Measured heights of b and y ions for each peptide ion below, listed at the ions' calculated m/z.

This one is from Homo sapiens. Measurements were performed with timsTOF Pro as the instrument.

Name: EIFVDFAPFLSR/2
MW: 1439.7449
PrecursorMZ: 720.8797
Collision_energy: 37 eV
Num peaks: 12
243.134 83 b2
390.202 43 b3
489.271 25 b4
522.303 48 y4
604.298 41 b5
619.356 88 y5
690.393 100 y6
822.403 35 b7
837.462 53 y7
952.489 91 y8
1051.557 63 y9
1198.625 29 y10

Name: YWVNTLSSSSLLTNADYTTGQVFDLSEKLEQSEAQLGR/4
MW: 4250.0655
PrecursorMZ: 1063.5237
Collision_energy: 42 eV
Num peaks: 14
350.150 40 b2
449.218 47 b3
544.320 53 y5
664.309 40 b5
760.395 18 y7
777.393 44 b6
951.457 49 b8
975.002 41 y17++
1017.496 37 y9
1118.066 62 y20++
1168.590 100 y21++
1238.605 51 b11
1307.635 77 y23++
1343.154 75 y24++

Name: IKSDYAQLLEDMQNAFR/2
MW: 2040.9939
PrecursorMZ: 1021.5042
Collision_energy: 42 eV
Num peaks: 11
444.245 100 b4
507.267 60 y4
678.346 61 b6
766.366 42 y6
806.404 60 b7
881.393 60 y7
919.488 45 b8
1010.436 47 y8
1032.572 23 b9
1123.520 65 y9
1236.604 27 y10

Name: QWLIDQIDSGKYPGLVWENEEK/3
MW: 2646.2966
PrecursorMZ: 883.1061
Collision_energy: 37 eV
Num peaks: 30
315.145 65 b2
405.198 51 y3
417.685 71 y6++
428.229 75 b3
519.241 35 y4
541.313 78 b4
600.798 38 y10++
648.284 56 y5
656.340 34 b5
682.330 42 y11++
724.364 63 b12++
746.378 75 y12++
774.888 94 y13++
818.404 94 y14++
834.363 92 y6
857.944 63 b15++
875.918 57 y15++
897.483 33 b7
907.478 52 b16++
932.460 64 y16++
933.431 38 y7
996.489 10 y17++
1054.003 79 y18++
1103.537 43 y9
1110.545 57 y19++
1167.087 100 y20++
1200.589 48 y10
1260.126 36 y21++
1363.653 40 y11
1447.722 59 b12

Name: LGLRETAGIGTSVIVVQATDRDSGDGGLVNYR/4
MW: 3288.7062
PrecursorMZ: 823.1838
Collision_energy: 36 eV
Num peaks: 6
284.197 82 b3
664.378 78 y5
741.425 65 b7
893.448 28 y8
950.469 100 y9
1067.548 41 y20++

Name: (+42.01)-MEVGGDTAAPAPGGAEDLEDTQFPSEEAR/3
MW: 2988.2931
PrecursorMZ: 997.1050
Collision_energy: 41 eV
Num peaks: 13
303.101 36 b2
402.169 47 b3
459.191 100 b4
688.326 66 y6
711.331 43 y12++
732.287 29 b7
803.324 37 b8
835.394 28 y7
974.432 67 y18++
1058.477 49 y20++
1129.514 11 y22++
1139.504 49 b12
1179.528 51 y10

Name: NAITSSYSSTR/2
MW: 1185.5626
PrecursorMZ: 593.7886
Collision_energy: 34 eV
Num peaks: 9
400.219 45 b4
450.231 100 y4
613.294 43 y5
700.326 53 y6
737.346 30 b7
787.358 9 y7
888.406 98 y8
1001.490 20 y9
1072.527 43 y10

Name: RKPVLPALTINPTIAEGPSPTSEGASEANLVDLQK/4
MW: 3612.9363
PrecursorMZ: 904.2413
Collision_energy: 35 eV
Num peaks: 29
381.753 78 b7++
388.255 58 y3
438.295 82 b8++
503.282 58 y4
545.361 70 b10++
558.798 64 y10++
602.351 72 y5
602.382 89 b11++
622.828 67 y12++
687.349 80 y13++
701.432 100 b13++
715.435 53 y6
793.493 7 b15++
829.478 68 y7
829.915 84 y16++
858.014 45 b16++
875.583 38 b8
886.525 58 b17++
900.515 34 y8
921.958 71 y18++
976.630 56 b9
978.568 90 b19++
1116.589 51 y10
1187.627 54 y11
1206.100 84 y24++
1214.166 58 b24++
1244.648 38 y12
1249.684 65 b25++
1373.691 42 y13

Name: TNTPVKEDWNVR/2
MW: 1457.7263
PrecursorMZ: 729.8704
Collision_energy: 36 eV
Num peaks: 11
216.098 29 b2
317.146 48 b3
574.310 100 y4
641.362 12 b6
689.337 33 y5
818.379 46 y6
885.431 42 b8
946.474 25 y7
1045.542 32 y8
1142.595 32 y9
1284.622 18 b11

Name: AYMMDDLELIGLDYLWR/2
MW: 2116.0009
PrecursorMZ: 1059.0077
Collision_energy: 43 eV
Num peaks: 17
235.108 100 b2
361.198 45 y2
366.148 62 b3
474.282 72 y3
497.189 54 b4
637.346 46 y4
727.243 24 b6
752.373 50 y5
840.327 54 b7
865.457 8 y6
922.478 62 y7
969.369 67 b8
1035.562 49 y8
1148.646 63 y9
1195.537 30 b10
1277.689 66 y10
1505.800 40 y12

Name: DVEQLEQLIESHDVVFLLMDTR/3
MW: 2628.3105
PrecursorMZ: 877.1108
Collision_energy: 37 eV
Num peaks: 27
215.103 69 b2
276.167 43 y2
344.145 43 b3
391.194 32 y3
472.204 65 b4
522.234 58 y4
585.288 27 b5
635.318 43 y5
673.350 44 y11++
716.866 57 y12++
748.402 27 y6
781.388 57 y13++
837.930 100 y14++
867.931 40 b15++
894.472 65 y15++
895.471 44 y7
955.473 17 b8
958.501 4 y16++
994.539 22 y8
1023.022 40 y17++
1054.549 32 b18++
1068.557 33 b9
1079.564 23 y18++
1208.115 46 y20++
1208.634 29 y10
1345.693 27 y11
1421.691 23 b12

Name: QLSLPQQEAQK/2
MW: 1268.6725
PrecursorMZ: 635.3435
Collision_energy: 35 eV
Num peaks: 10
242.150 93 b2
329.182 100 b3
346.208 59 y3
539.319 8 b5
603.310 68 y5
731.368 53 y6
828.421 99 y7
941.505 35 y8
1028.537 34 y9
1141.621 43 y10

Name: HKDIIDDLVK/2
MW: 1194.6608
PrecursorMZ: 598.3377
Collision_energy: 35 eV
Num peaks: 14
266.161 53 b2
359.265 100 y3
381.188 83 b3
474.292 71 y4
589.319 43 y5
607.356 84 b5
702.403 94 y6
722.383 87 b6
815.487 58 y7
837.410 72 b7
930.514 79 y8
950.494 21 b8
1049.563 74 b9
1058.609 12 y9

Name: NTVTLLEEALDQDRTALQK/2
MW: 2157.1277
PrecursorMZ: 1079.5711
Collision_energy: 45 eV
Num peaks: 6
529.298 32 b5
642.382 67 b6
716.441 52 y6
831.468 92 y7
959.527 100 y8
1187.638 25 y10